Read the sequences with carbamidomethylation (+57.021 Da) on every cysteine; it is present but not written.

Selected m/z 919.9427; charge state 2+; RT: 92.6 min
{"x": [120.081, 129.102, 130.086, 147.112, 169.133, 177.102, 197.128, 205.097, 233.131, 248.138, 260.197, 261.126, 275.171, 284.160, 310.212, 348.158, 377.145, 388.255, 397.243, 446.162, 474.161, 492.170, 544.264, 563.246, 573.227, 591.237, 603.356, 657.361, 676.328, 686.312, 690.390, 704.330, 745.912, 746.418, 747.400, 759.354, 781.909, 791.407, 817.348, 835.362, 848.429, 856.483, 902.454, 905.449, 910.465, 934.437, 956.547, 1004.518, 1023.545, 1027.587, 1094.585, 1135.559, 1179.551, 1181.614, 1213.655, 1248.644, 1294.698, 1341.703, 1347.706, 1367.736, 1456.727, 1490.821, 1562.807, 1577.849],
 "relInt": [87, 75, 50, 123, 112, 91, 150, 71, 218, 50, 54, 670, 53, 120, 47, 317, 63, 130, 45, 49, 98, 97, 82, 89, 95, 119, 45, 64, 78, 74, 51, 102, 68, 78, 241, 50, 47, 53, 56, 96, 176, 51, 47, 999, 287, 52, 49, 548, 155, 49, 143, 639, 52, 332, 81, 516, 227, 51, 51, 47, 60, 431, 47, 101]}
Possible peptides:
1) GFGDDVLMVGGSCGVGALK (0.99)
Modifications: only the fixed ones; Chemical formula: C78H127N21O26S2; Theoretical neutral mass: 1837.8703 Da; Neutral mass: 1837.871 Da; Residues the ladder does not order: G1-F2, G3-D4, S12-V15, G16-A17
Ions assigned:
m/z 120.081: imm. F
m/z 129.102: y1-H2O
m/z 130.086: y1-NH3
m/z 147.112: y1
m/z 177.102: a2
m/z 205.097: b2
m/z 260.197: y2
m/z 377.145: b4
m/z 388.255: y4
m/z 474.161: b5-H2O
m/z 492.170: b5
m/z 563.246: a6
m/z 573.227: b6-H2O
m/z 591.237: b6
m/z 676.328: a7
m/z 686.312: b7-H2O
m/z 704.330: b7
m/z 791.407: y8
m/z 817.348: b8-H2O
m/z 835.362: b8
m/z 848.429: y9
m/z 905.449: y10
m/z 934.437: b9
m/z 1004.518: y11
m/z 1135.559: y12
m/z 1248.644: y13
m/z 1347.706: y14
Likely interfering peptide: M[Oxidation]LSPVLSALYGSSLQQK, charge 2, m/z 919.49; its peaks: b2 261.126, y2 275.171, b3 348.158, b6 657.361, y7 747.400, y8 910.465, y9 1023.545, y10 1094.585, y11 1181.614, y12 1294.698, y14 1490.821, y15 1577.849

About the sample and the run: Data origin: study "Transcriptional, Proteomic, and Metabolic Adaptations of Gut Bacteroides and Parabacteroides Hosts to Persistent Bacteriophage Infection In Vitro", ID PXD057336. The proteins had been digested by trypsin. Setup: Orbitrap Exploris 480, HCD.